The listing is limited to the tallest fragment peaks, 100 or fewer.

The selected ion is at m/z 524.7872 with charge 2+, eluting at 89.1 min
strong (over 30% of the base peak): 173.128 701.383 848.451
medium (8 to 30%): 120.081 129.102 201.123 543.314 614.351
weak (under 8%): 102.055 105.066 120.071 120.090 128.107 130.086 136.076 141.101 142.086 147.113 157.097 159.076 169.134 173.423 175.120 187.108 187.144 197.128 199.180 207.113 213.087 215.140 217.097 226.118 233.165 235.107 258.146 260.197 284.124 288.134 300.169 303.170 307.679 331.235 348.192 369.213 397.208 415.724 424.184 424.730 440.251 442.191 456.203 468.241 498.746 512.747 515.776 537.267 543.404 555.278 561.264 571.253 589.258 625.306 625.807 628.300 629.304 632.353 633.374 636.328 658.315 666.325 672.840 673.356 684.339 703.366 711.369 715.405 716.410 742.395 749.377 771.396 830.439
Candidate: SIFSAPDAIK (0.99)
Modifications: none
Calculated mass: 1047.5601 Da
Precursor mass error: -0.2 ppm
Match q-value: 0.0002
Measured neutral mass: 1047.560 Da
What each peak is:
173.128  a2
848.451  y8
701.383  y7
120.081  F immonium
201.123  b2
543.314  y5
614.351  y6
129.102  y1-18
235.107  int FS
207.113  int FS-28
147.113  y1
424.730  y8(2+)
284.124  int APD
397.208  int PDAI
331.235  y3
130.086  y1-17
830.439  y8-18
217.097  int FS-18
415.724  y8-18(2+)
348.192  b3
260.197  y2
213.087  int PD
307.679  y6(2+)
159.076  int SA

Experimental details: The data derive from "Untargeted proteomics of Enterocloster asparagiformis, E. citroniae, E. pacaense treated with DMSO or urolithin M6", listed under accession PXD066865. Sample conditions: material: cell lysate; treatment: vehicle (DMSO); time: 4 h. Enzyme: trypsin. Note that the instrument was Orbitrap Fusion.